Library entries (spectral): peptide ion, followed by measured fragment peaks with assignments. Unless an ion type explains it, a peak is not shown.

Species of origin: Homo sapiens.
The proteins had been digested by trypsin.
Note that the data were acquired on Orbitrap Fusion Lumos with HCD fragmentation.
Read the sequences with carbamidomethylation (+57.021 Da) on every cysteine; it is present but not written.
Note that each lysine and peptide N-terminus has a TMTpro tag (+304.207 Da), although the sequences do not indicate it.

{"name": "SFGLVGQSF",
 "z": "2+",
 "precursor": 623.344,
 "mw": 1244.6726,
 "mzs": [120.081, 166.086, 253.118, 596.337, 681.425, 709.420, 808.488, 865.510],
 "intensities": [12, 17, 20, 50, 24, 100, 27, 15],
 "ion": ["F immonium", "y1", "y2", "b3", "a4", "b4", "b5", "b6"]}
Confidence: 99%

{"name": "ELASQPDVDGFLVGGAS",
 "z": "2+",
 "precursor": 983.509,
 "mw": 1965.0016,
 "mzs": [120.081, 213.087, 214.118, 216.098, 272.124, 273.119, 285.156, 291.130, 312.155, 320.124, 372.188, 390.198, 427.182, 433.208, 434.257, 484.204, 503.283, 547.341, 618.378, 631.272, 687.400, 705.410, 805.474, 815.458, 833.469, 1028.519, 1045.548, 1144.616, 1259.644, 1316.665, 1435.740, 1463.734],
 "intensities": [12, 14, 2, 4, 2, 4, 3, 2, 10, 3, 2, 4, 19, 2, 9, 15, 2, 11, 25, 5, 5, 16, 8, 24, 100, 2, 19, 8, 6, 15, 3, 6],
 "ion": ["F immonium", "internal PD", "internal VGG", "y3-H2O", "internal VDG", "y4-H2O", "internal VGGA", "y4", "internal PDV", "internal DGF", "y5-H2O", "y5", "internal PDVD", "internal DGFL", "b1", "internal PDVDG", "y6", "b2", "b3", "internal PDVDGF", "b4-H2O", "b4", "a5", "b5-H2O", "b5", "b7-NH3", "b7", "b8", "b9", "b10", "a11", "b11"]}
Confidence: 99%

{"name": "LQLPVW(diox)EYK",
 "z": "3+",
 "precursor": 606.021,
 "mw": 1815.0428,
 "mzs": [136.075, 305.214, 418.298, 451.319, 546.357, 614.383, 631.446, 659.441, 743.425, 855.562, 961.495],
 "intensities": [15, 20, 67, 100, 97, 43, 14, 92, 18, 11, 19],
 "ion": ["Y immonium", "whole tag", "b1", "y1", "b2", "y2", "a3", "b3", "y3", "b5", "y4"]}
Confidence: 90%